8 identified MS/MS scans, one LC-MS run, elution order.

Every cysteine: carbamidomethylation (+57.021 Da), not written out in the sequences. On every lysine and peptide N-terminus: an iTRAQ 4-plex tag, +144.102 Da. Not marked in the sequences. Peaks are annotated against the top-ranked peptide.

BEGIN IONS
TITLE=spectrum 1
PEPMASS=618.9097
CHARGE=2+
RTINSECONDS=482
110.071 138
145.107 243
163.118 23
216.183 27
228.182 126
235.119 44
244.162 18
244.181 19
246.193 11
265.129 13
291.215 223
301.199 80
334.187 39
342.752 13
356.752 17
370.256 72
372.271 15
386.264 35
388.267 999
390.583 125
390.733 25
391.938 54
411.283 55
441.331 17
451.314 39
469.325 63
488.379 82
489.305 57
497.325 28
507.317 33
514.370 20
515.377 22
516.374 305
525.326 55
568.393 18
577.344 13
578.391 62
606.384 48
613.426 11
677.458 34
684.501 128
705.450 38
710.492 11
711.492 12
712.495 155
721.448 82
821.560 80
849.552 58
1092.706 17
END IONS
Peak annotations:
* 110.071 = imm H
* 145.107 = cleaved tag
* 216.183 = a1+
* 235.119 = internal HP
* 244.181 = b1+
* 291.215 = y1+
* 334.187 = internal PVH
* 356.752 = b4++
* 370.256 = y2-H2O+
* 388.267 = y2+
* 469.325 = internal KPV
* 488.379 = a2+
* 497.325 = y6++
* 507.317 = y3-H2O+
* 516.374 = b2+
* 525.326 = y3+
* 606.384 = y4-H2O+
* 613.426 = b3+
* 684.501 = a4+
* 712.495 = b4+
* 721.448 = y5+
* 821.560 = a5+
* 849.552 = b5+
Interpretation: VKPVHPK
How sure: 99%
Formula: C50[13C]9H101N14[15N]3O11
Monoisotopic mass: 1235.8079 Da
Cleavages seen: 6 of 6

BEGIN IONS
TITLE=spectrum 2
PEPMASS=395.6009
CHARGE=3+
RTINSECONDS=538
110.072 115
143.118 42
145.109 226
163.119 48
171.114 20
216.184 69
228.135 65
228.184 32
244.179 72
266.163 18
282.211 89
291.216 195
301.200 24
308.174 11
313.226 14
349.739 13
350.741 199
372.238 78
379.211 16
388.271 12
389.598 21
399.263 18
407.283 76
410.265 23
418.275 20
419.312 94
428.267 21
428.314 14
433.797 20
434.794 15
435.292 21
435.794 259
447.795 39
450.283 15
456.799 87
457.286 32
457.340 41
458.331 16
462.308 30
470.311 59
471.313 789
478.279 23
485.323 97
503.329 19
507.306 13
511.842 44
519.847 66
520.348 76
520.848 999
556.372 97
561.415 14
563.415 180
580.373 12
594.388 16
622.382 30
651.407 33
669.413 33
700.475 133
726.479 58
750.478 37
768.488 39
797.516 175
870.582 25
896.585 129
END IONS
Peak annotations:
* 110.072 = imm H
* 143.118 = internal GI-CO
* 145.109 = cleaved tag
* 171.114 = internal GI
* 216.184 = a1+
* 244.179 = b1+
* 282.211 = y2++
* 291.216 = y1+
* 308.174 = internal GIH
* 350.741 = y3++
* 372.238 = b3+
* 379.211 = internal AGIH
* 389.598 = parent-H2O+++
* 407.283 = y4++
* 410.265 = internal HK
* 435.794 = y5++
* 447.795 = b6++
* 471.313 = y6++
* 485.323 = b4+
* 563.415 = y2+
* 580.373 = internal GIHK
* 594.388 = a5+
* 622.382 = b5+
* 700.475 = y3+
* 870.582 = y5+
Interpretation: VAGIHKK
How sure: 99%
Formula: C46[13C]9H97N14[15N]3O11
Monoisotopic mass: 1183.7766 Da
Cleavages seen: 6 of 6

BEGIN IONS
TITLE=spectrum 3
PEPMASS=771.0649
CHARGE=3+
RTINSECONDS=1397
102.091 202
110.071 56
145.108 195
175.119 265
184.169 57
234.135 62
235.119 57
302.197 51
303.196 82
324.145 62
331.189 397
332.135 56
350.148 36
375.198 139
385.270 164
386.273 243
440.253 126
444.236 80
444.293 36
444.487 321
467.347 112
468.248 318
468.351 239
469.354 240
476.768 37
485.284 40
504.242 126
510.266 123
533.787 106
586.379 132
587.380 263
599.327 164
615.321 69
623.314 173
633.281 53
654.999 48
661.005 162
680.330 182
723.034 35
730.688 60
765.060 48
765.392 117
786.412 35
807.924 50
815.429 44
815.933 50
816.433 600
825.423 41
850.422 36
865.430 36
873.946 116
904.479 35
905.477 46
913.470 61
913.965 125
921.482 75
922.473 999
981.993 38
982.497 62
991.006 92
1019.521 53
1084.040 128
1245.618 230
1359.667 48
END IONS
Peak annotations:
* 110.071 = imm H
* 145.108 = cleaved tag
* 175.119 = y1+
* 235.119 = internal HP
* 303.196 = a1+
* 331.189 = b1+
* 350.148 = internal HPD
* 375.198 = y3+
* 440.253 = a2+
* 444.236 = y6-H2O++
* 468.248 = b2+
* 476.768 = b5++
* 485.284 = internal PDK
* 504.242 = y4+
* 510.266 = y7++
* 533.787 = b6++
* 599.327 = internal PDKN
* 615.321 = y13+++
* 623.314 = y9++
* 633.281 = y5+
* 661.005 = y14+++
* 680.330 = b4+
* 765.060 = parent-H2O+++
* 765.392 = parent-NH3+++
* 807.924 = y11-NH3++
* 816.433 = y11++
* 825.423 = internal PDKNPE
* 865.430 = y12-NH3++
* 873.946 = y12++
* 904.479 = b11++
* 905.477 = y6+
* 913.470 = y13-H2O++
* 913.965 = y13-NH3++
* 922.473 = y13++
* 981.993 = y14-H2O++
* 982.497 = y14-NH3++
* 991.006 = y14++
* 1019.521 = y7+
* 1245.618 = y9+
* 1359.667 = y10+
Interpretation: WHPDKNPENKEEAER
How sure: 99%
Formula: C92[13C]9H155N28[15N]3O31
Monoisotopic mass: 2310.1718 Da
Cleavages seen: 12 of 14

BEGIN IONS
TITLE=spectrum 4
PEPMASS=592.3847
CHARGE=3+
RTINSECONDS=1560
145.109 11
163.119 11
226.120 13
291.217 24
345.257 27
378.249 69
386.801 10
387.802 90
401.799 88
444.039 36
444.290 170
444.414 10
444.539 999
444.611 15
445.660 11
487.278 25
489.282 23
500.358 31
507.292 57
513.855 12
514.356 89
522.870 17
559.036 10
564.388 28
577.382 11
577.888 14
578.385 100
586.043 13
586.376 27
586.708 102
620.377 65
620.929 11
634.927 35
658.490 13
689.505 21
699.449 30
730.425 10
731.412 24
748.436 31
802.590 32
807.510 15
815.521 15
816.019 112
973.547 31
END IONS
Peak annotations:
* 145.109 = cleaved tag
* 291.217 = y1+
* 345.257 = b2++
* 378.249 = y2+
* 401.799 = b3++
* 487.278 = y7++
* 489.282 = y3-H2O+
* 507.292 = y3+
* 514.356 = b5++
* 578.385 = b6++
* 586.376 = parent-H2O+++
* 586.708 = parent-NH3+++
* 620.377 = y4+
* 634.927 = b7++
* 689.505 = b2+
* 699.449 = b8++
* 730.425 = y5-H2O+
* 731.412 = y5-NH3+
* 748.436 = y5+
* 802.590 = b3+
* 973.547 = y7+
Interpretation: KKIPQQLESK
How sure: 90%
Formula: C69[13C]12H143N19[15N]4O20
Monoisotopic mass: 1774.1164 Da
Cleavages seen: 7 of 9

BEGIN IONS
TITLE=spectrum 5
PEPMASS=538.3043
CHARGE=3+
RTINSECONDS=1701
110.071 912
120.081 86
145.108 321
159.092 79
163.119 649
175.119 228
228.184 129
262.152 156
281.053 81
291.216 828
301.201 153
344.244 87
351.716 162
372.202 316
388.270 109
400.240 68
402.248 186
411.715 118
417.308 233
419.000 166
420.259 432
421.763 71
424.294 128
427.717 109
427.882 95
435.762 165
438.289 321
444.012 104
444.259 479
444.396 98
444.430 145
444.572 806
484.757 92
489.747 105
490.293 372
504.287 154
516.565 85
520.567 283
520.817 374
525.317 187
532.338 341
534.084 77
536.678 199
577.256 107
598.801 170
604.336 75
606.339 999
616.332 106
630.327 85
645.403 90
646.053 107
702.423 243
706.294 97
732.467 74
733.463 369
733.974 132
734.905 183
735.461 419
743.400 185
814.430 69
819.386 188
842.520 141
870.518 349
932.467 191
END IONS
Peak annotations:
* 110.071 = imm H
* 159.092 = imm W
* 291.216 = y1+
* 351.716 = b4++
* 372.202 = y4++
* 400.240 = b5++
* 402.248 = y2-H2O+
* 417.308 = b1+
* 420.259 = y2+
* 435.762 = b6++
* 484.757 = y7++
* 504.287 = b7++
* 598.801 = y9++
* 606.339 = y3+
* 645.403 = b3+
* 702.423 = b4+
* 743.400 = y4+
* 814.430 = y5+
* 842.520 = a6+
* 870.518 = b6+
Interpretation: KPMGPAHWEK
How sure: 99%
Formula: C66[13C]9H117N18[15N]3O16S
Monoisotopic mass: 1611.8921 Da
Cleavages seen: 8 of 9

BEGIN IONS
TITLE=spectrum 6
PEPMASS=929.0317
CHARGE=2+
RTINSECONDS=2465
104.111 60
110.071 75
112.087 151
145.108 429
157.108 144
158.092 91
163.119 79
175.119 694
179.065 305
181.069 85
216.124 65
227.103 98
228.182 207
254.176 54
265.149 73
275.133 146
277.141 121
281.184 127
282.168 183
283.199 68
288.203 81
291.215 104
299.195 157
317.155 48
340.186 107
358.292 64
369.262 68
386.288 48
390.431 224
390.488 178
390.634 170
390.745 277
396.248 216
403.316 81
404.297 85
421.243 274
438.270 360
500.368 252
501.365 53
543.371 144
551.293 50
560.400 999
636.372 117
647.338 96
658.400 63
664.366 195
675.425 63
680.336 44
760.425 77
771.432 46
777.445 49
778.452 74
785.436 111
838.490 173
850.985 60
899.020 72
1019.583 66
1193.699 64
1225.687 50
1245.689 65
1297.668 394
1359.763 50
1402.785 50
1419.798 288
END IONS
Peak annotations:
* 110.071 = imm H
* 112.087 = imm R-NH3
* 145.108 = cleaved tag
* 157.108 = y1-H2O+
* 158.092 = y1-NH3+
* 175.119 = y1+
* 227.103 = internal PE
* 254.176 = a1+
* 282.168 = b1+
* 288.203 = y2+
* 340.186 = internal PEL
* 358.292 = internal KL-CO
* 386.288 = internal KL
* 421.243 = b2-NH3+
* 438.270 = b2+
* 543.371 = y3-NH3+
* 551.293 = internal YDK
* 560.400 = y3+
* 636.372 = a4+
* 647.338 = b4-NH3+
* 658.400 = y4-NH3+
* 664.366 = b4+
* 675.425 = y4+
* 680.336 = internal EYDK
* 760.425 = b5-NH3+
* 777.445 = b5+
* 785.436 = b10++
* 838.490 = y5+
* 1019.583 = b7+
* 1193.699 = y8+
* 1297.668 = b9+
* 1419.798 = y10+
Interpretation: HRPELIEYDKLR
How sure: 99%
Formula: C78[13C]6H137N23[15N]2O22
Monoisotopic mass: 1856.0512 Da
Cleavages seen: 9 of 11

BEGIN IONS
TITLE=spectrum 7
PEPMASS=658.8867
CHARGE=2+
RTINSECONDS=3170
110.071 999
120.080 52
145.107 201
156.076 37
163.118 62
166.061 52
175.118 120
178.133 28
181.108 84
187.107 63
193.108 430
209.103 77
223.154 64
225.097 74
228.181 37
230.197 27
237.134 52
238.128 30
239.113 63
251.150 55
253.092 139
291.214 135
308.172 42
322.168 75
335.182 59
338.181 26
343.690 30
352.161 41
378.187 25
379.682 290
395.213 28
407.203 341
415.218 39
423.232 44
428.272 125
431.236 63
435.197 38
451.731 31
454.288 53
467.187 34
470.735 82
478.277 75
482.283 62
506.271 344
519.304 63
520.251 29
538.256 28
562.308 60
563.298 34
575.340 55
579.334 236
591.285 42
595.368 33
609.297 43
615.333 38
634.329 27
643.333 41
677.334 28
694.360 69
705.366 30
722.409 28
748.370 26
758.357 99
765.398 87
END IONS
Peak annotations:
* 110.071 = imm H
* 120.080 = imm F
* 145.107 = cleaved tag
* 230.197 = a1+
* 291.214 = y1+
* 338.181 = internal SHL
* 428.272 = y2+
* 454.288 = a3+
* 482.283 = b3+
* 575.340 = y3+
* 595.368 = b4+
* 722.409 = y4+
Interpretation: ISHLFFHK
How sure: 98%
Formula: C59[13C]6H97N15[15N]2O12
Monoisotopic mass: 1315.7645 Da
Cleavages seen: 5 of 7

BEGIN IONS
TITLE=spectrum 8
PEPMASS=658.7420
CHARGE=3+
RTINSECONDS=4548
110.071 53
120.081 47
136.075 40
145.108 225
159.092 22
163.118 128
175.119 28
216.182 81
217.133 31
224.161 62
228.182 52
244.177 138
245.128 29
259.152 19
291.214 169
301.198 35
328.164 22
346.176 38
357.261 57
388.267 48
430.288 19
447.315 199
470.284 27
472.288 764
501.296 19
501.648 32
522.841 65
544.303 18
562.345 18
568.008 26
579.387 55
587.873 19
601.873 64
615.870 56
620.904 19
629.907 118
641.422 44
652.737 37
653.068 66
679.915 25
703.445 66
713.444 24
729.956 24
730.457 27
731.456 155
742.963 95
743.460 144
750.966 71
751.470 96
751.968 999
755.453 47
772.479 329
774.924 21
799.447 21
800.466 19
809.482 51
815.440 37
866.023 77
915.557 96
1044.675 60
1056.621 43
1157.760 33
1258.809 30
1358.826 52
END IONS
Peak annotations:
* 120.081 = imm F
* 145.108 = cleaved tag
* 216.182 = a1+
* 217.133 = internal PF-CO
* 224.161 = y2++
* 244.177 = b1+
* 245.128 = internal PF
* 291.214 = y1+
* 328.164 = internal PFT-H2O
* 346.176 = internal PFT
* 357.261 = b2+
* 430.288 = y2-NH3+
* 447.315 = y2+
* 472.288 = b3+
* 501.648 = y10+++
* 522.841 = y6++
* 562.345 = y3+
* 579.387 = y7++
* 601.873 = b8++
* 620.904 = y8-H2O++
* 629.907 = y8++
* 652.737 = parent-H2O+++
* 653.068 = parent-NH3+++
* 703.445 = y9++
* 731.456 = internal PFTIK
* 742.963 = y10-H2O++
* 743.460 = y10-NH3++
* 751.968 = y10++
* 755.453 = y5-NH3+
* 772.479 = y5+
* 799.447 = b6-H2O+
* 809.482 = y11++
* 866.023 = y12++
* 1044.675 = y6+
* 1157.760 = y7+
* 1258.809 = y8+
Interpretation: VLDPFTIKPLDRK
How sure: 99%
Formula: C84[13C]9H156N21[15N]3O22
Monoisotopic mass: 1973.2039 Da
Cleavages seen: 11 of 12

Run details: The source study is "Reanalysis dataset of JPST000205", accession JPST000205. The analysed material came from Homo sapiens. iTRAQ 4-plex labelled peptides from HCT116 clones, SCX fractionation, reversed-phase LC-MS/MS on LTQ Orbitrap Velos with HCD (and CID) fragmentation. Sample conditions: strain: HCT116; material: cells; health: colorectal cancer; itraq mix: metastatic clone (116, 117) vs non-metastatic parent clone (114, 115). Protease used: trypsin. The mass spectrometer was LTQ Orbitrap Velos.